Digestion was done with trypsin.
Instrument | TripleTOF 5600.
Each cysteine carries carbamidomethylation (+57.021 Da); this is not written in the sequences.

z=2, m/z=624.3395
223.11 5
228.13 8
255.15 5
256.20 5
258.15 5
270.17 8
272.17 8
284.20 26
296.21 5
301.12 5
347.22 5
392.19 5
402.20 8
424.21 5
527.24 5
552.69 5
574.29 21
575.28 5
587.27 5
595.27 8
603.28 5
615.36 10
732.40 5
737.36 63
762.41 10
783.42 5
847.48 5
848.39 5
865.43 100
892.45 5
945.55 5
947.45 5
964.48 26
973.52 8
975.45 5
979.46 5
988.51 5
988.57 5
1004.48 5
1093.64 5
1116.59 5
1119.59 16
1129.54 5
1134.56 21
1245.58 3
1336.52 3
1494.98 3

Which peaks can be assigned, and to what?
y2 272.17
y5 574.29
y6 737.36
y7 865.43
y8 964.48
b3 284.20
y2-NH3 255.15
y7-NH3 848.39
y7-H2O²⁺ 424.21
y8-NH3 947.45
y10-H2O 1116.59
a3 256.20
internal VQ 228.13

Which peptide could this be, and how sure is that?
  IGLVQYSNTPR, confident

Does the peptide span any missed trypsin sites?
Zero missed sites.

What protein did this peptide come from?
VWFA domain-containing protein (GSONMT00052734001, A0A060YV78), residues 73 to 83 (shared; other genes: 2).